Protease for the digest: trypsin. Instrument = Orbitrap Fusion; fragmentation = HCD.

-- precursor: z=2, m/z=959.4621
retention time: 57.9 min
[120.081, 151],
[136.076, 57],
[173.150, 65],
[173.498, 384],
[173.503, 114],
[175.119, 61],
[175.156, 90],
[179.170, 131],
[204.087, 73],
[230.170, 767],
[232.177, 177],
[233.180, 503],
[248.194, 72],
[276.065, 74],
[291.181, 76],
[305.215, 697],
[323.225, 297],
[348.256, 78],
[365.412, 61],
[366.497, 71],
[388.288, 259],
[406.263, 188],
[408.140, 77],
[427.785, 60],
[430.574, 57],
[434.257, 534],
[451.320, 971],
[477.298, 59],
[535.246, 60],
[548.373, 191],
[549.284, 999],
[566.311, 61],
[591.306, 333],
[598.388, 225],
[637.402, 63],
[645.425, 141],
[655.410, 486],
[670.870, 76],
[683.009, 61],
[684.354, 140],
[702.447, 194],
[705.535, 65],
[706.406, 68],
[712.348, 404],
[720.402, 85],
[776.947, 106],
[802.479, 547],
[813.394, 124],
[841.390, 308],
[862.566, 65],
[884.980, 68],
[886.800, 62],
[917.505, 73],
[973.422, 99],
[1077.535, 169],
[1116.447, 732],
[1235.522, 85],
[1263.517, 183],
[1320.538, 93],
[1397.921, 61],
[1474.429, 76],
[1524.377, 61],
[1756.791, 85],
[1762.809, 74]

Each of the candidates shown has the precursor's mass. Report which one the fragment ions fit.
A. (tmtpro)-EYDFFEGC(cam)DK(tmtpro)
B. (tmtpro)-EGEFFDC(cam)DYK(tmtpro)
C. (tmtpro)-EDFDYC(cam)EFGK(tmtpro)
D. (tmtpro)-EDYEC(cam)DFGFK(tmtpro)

D, sequence (tmtpro)-EDYEC(cam)DFGFK(tmtpro).

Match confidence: 99%
Assigned peaks: 451.320 y(1), 598.388 y(2), 655.410 y(3), 802.479 y(4), 917.505 y(5), 1077.535 y(6), 434.257 b(1), 549.284 b(2), 712.348 b(3), 841.390 b(4), 1116.447 b(6), 1263.517 b(7), 1320.538 b(8), 637.402 y(3)-H2O, 406.263 a(1), 684.354 a(3), 813.394 a(4), 1235.522 a(7), 276.065 C(cam)D internal, 408.140 DYE internal, 120.081 immonium F, 136.076 immonium Y, 305.215 whole tag